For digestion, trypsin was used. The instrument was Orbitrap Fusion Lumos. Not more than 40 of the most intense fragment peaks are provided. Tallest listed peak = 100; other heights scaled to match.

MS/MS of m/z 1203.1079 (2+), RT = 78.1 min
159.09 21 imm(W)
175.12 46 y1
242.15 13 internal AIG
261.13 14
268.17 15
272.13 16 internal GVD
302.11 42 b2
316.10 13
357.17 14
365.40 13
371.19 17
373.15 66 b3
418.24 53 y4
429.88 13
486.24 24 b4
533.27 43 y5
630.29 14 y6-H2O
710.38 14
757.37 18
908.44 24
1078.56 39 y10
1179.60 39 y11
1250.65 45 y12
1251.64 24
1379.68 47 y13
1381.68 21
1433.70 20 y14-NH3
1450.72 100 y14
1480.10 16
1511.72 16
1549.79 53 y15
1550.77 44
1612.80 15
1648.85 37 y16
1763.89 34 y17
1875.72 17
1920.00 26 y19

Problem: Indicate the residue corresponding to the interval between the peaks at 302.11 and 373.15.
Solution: The gap is 71.04, which matches alanine (A), residue mass 71.04.

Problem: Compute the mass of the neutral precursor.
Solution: The m/z less the proton mass (1.00728), all multiplied by 2, is 2404.201 Da.

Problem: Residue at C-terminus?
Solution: R = arginine.

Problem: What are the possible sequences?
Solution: WDAIGVDVVAEATGLFLDDATAR
Certainty: high, 99%
Other possibilities: n/a

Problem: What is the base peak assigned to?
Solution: It is y14 at m/z 1450.72: the last 14 residues (AEATGLFLDDATAR), charge 1+.